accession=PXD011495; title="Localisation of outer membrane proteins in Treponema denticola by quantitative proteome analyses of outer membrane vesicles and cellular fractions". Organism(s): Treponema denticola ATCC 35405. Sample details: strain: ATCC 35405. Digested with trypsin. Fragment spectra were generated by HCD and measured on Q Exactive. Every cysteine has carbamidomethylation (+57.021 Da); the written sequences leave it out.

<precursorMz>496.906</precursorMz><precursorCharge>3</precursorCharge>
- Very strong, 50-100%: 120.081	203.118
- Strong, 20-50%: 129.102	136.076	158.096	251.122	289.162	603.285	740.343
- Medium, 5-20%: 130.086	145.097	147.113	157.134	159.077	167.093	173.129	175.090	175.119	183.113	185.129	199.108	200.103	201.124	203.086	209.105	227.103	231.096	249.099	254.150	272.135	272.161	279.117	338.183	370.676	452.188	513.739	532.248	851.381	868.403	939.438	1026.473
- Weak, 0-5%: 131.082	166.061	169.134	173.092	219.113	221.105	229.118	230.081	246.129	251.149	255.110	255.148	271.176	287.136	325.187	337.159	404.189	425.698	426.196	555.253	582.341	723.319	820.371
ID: FMALSAQHAQDNR
ID confidence: near certain
Molecular formula: C62H97N21O20S
Calculated monoisotopic mass: 1487.6939 Da
Share of listed intensity explained: 58%
Bond coverage: 10 of 12
From protein: ABC transporter, ATP-binding protein, HlyB family (TDE_0185, Q73RA6)
Order taken from the database: F1-M2, A3-L4
Interpreted peaks: 120.081 -> imm. F, 289.162 -> y2, 251.122 -> a2, 603.285 -> y5, 740.343 -> y6, 157.134 -> internal AL-CO, 175.119 -> y1, 279.117 -> b2, 185.129 -> internal AL, 201.124 -> internal LS, 254.150 -> internal ALS-H2O, 1026.473 -> y9, 272.135 -> y2-NH3, 370.676 -> y6^2+, 532.248 -> y4, 173.129 -> internal LS-CO, 209.105 -> internal HA, 452.188 -> internal HAQD, 183.113 -> internal LS-H2O, 175.090 -> internal MA-CO, 159.077 -> internal SA, 868.403 -> y7, 203.086 -> internal MA, 272.161 -> internal ALS, 513.739 -> y9^2+, 939.438 -> y8, 851.381 -> y7-NH3, 200.103 -> internal AQ, 131.082 -> internal SA-CO, 426.196 -> y7-NH3^2+, 404.189 -> y3, 425.698 -> y7-H2O^2+, 287.136 -> internal SAQ, 723.319 -> y6-NH3